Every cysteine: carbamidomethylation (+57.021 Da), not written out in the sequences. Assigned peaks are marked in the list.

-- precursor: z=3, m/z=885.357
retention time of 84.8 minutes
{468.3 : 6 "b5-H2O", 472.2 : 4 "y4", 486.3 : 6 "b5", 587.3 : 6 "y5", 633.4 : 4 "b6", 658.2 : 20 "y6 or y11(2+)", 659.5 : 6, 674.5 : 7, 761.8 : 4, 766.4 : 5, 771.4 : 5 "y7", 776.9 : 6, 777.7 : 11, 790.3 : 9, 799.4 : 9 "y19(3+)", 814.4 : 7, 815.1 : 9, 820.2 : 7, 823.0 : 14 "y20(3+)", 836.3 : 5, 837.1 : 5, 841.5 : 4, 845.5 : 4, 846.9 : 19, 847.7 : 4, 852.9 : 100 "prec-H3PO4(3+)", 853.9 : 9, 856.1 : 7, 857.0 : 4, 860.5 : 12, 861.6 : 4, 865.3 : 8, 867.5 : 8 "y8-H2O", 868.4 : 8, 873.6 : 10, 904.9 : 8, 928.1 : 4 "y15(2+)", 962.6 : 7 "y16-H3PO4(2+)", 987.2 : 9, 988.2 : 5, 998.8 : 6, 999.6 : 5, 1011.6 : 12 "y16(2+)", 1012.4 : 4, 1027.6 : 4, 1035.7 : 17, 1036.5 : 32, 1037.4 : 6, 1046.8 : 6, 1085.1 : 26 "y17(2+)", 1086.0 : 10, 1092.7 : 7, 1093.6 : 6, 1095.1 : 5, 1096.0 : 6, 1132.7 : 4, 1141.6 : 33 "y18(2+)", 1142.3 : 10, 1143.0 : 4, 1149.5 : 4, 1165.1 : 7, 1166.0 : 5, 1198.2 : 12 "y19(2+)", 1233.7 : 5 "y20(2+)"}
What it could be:
* TSALLFS(ph)S(ph)DEEDQWNIADSHTK (90%)
Molecular formula: C107H162N28O47P2
Theoretical neutral mass: 2653.0622 Da
Protein: WASH complex subunit 2 (Washc2, Q6PGL7)
Protein positions: 607-628
Species: Mus musculus

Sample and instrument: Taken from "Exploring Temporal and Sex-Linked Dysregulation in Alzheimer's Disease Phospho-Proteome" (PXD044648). The sample comes from Mus musculus. Experimental condition: material: hippocampus; time: 9 months of age; extract: TiO2-enriched phosphopeptides. Digest: trypsin. Spectra were acquired by CID fragmentation; the instrument was LTQ Orbitrap Elite. MS2 resolution: low (0.5 m/z tolerance).